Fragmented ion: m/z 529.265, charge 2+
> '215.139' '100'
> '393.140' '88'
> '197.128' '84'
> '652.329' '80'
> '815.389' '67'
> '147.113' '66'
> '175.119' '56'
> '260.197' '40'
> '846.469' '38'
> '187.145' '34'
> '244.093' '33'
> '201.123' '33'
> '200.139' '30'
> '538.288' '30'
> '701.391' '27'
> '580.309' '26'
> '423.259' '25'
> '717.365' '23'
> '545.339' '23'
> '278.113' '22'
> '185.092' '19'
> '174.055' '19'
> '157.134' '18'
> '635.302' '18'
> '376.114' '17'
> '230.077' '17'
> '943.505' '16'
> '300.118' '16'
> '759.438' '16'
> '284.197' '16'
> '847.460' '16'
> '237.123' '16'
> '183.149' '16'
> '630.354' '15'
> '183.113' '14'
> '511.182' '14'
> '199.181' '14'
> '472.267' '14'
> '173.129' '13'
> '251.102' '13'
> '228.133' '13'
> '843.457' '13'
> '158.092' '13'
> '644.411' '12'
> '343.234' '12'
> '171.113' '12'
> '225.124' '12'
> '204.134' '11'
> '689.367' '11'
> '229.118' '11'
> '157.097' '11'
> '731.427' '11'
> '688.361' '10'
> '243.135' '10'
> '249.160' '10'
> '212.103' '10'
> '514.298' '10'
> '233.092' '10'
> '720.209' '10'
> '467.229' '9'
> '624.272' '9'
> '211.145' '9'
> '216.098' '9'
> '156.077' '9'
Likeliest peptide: ELYNDYLK (99%)
Modified residues: none | Elemental formula: C49H72N10O16 | Theoretical neutral mass: 1056.5128 Da | Protein: Unhealthy ribosome biogenesis protein 2 homolog (URB2, Q14146) | Taxon: Homo sapiens | Order taken from the database: E1-L2
Identified fragments:
m/z 147.113: y1
m/z 260.197: y2
m/z 423.259: y3
m/z 538.288: y4
m/z 652.329: y5
m/z 815.389: y6
m/z 243.135: b2
m/z 635.302: y5-NH3
m/z 225.124: b2-H2O
m/z 215.139: a2
m/z 393.140: YND internal

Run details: This one is from Homo sapiens. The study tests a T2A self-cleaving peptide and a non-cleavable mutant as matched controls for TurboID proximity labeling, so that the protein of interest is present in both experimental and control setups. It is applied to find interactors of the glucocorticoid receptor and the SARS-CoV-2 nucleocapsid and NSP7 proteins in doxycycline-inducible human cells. Sample details: material: cells; extract: streptavidin pull-down of biotinylated proteins. The enzyme used for digestion was trypsin. MS instrument: Q Exactive HF. Fragment m/z values are singly charged equivalents where a charge could be assigned, and as recorded otherwise.